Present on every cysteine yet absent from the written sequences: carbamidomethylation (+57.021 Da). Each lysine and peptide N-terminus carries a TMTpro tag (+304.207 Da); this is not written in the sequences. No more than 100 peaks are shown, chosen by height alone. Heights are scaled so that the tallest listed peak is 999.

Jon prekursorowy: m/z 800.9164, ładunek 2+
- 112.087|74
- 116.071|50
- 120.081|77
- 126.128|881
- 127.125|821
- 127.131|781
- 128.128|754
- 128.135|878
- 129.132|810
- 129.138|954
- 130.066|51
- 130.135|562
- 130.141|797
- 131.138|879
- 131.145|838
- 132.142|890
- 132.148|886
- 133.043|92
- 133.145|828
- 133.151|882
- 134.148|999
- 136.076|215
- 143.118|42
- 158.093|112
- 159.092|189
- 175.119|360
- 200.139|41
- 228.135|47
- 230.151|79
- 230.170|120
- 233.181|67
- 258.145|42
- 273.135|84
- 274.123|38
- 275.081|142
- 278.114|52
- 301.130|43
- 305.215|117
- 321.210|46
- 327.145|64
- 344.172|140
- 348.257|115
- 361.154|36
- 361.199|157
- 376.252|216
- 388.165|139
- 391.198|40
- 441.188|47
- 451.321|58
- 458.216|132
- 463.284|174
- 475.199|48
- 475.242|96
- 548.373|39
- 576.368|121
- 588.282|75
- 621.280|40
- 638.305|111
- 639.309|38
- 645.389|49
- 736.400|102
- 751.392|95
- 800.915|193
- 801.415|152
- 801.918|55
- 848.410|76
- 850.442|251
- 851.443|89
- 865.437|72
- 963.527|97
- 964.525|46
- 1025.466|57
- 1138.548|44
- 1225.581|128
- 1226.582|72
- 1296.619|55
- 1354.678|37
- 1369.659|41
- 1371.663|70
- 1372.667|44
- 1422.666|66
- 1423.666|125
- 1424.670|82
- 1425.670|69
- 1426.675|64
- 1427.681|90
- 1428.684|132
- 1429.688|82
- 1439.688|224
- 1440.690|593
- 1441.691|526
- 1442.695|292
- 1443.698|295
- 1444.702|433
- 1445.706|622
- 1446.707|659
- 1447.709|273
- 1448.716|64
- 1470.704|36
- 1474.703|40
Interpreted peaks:
y1 175.119
y2 361.199
y3 475.242
y4 638.305
y5 751.392
y6 865.437
y7 1025.466
y8 1138.548
y9 1225.581
b1 376.252
b2 463.284
b3 576.368
b4 736.400
b5 850.442
b6 963.527
y1-17 158.093
y2-17 344.172
y3-17 458.216
y4-17 621.280
y6-17 848.410
a1 348.257
a3 548.373
p^2+ 800.915
internal SLC 361.154
internal LCN 388.165
internal NLY 391.198
internal SLCN 475.199
imm(R-17) 112.087
imm(C(cam)) 133.043
imm(Y) 136.076
imm(W) 159.092
whole tag 305.215
reporter 126.128
reporter 127.125
reporter 127.131
reporter 128.128
reporter 128.135
reporter 129.132
reporter 129.138
reporter 130.135
reporter 130.141
reporter 131.138
reporter 131.145
reporter 132.142
reporter 132.148
reporter 133.145
reporter 133.151
reporter 134.148
y4 isotope 639.309
p^2+ isotope 801.415
p^2+ 2nd isotope 801.918
b5 isotope 851.443
b6 isotope 964.525
y9 isotope 1226.582
Suggested sequence: ASLCNLYNWR - high, 99%
Modifications: only the fixed ones | Calculated monoisotopic mass: 1599.8152 Da | Explained intensity: 74% | Backbone bonds with an ion: 9 of 9 | Taxon: Homo sapiens | Measured neutral mass: 1599.818 Da

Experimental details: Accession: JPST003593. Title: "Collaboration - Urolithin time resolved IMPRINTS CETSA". The sample was sourced from Homo sapiens. Time-resolved IMPRINTS-CETSA was used to profile changes in protein thermal stability and abundance in HEK293 cells treated with urolithin. Cells from three biological replicates treated with DMSO or urolithin for 30 min, 2 h, 6 h and 12 h were heated and multiplexed with TMT16 labels, and each multiplex was fractionated before LC-MS. Sample conditions: strain: HEK293; material: cells; fraction: 18. The digestion used trypsin. The measurements used Q Exactive as the mass spectrometer and HCD for fragmentation.